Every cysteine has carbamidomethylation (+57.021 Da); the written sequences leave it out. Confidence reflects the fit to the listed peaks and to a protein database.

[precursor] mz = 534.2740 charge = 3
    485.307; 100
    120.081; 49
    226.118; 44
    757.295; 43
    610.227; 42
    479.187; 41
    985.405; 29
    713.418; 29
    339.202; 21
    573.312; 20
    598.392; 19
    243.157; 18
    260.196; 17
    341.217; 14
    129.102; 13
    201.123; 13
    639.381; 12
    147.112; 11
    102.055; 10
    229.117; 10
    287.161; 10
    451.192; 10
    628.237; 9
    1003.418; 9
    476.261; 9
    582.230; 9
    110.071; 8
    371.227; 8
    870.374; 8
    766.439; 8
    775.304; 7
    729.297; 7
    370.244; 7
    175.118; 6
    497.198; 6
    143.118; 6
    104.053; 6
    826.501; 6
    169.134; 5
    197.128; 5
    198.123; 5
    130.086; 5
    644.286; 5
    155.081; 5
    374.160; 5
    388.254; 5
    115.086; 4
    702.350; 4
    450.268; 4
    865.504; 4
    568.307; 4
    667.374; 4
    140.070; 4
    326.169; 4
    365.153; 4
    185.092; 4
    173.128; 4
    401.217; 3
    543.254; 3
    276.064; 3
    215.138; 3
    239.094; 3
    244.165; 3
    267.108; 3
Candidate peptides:
* ETEHMFLDLPQLK (confidence 99%)
Molecular formula: C72H113N17O22S | Precursor mass error: +2.2 ppm | Intensity explained: 76%
Peak identities: y1 = 147.112, y2 = 260.196, y3 = 388.254, y4 = 485.307, y4++ = 243.157, y5 = 598.392, y6 = 713.418, y7 = 826.501, b4 = 497.198, b5 = 628.237, b6 = 775.304, b8 = 1003.418, y1-H2O = 129.102, y1-NH3 = 130.086, y3-H2O = 370.244, y3-NH3 = 371.227, b4-H2O = 479.187, b5-H2O = 610.227, b6-H2O = 757.295, b7-H2O = 870.374, b8-H2O = 985.405, a1 = 102.055, PQ-CO internal = 198.123, LD-CO internal = 201.123, PQ internal = 226.118, LD internal = 229.117, EH internal = 267.108, DLP internal = 326.169, LPQ internal = 339.202, immonium M = 104.053, immonium H = 110.071, immonium F = 120.081

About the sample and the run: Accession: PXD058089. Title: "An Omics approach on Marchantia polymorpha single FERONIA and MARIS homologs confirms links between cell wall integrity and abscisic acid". Species: Marchantia polymorpha. Conditions of this sample: run type: fraction series; material: thallus with rhizoids; pooled conditions: Tak-1, Tak-2, Mpfer-1, Mpmri-1; extract: strong cation exchange fractionation; fraction: SCX fraction 7. Digestion was done with trypsin. Note that the data were acquired on Q Exactive Plus with HCD fragmentation.